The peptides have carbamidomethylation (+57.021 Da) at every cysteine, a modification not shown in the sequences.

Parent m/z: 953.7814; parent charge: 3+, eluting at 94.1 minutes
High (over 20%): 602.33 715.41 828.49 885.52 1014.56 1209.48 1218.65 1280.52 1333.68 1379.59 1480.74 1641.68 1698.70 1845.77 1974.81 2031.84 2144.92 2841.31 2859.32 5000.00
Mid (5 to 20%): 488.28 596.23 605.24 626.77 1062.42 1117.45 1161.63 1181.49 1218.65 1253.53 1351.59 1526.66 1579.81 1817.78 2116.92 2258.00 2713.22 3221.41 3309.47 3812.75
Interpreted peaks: 488.28 = y4, 602.33 = y5 +N, 1579.81 = y14, 1062.42 = b9, 1209.48 = b10 +F, 605.24 = b10 2+, 1280.52 = b11 +A, 2258.00 = b20, 2713.22 = b24, 596.23 = b10-H2O 2+, 1181.49 = a10, 2859.32 = precursor
Interpretation: YGLCEGHNMFAIFDGFEGLVNNQVK
ID confidence: 0.85
Mods: only the fixed ones
Elemental formula: C128H187N33O38S2
Theoretical neutral mass: 2858.3156 Da
Error: +2.4 ppm
Intensity explained: 26%
Cleavages seen: 6 of 24
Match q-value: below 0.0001
Measured neutral mass: 2858.322 Da

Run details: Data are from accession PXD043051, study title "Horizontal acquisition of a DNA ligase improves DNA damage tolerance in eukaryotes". Organism of origin: Adineta vaga. The sample: material: whole animal soluble protein extract. The proteins had been digested by trypsin. The experiment used timsTOF Pro as its mass spectrometer.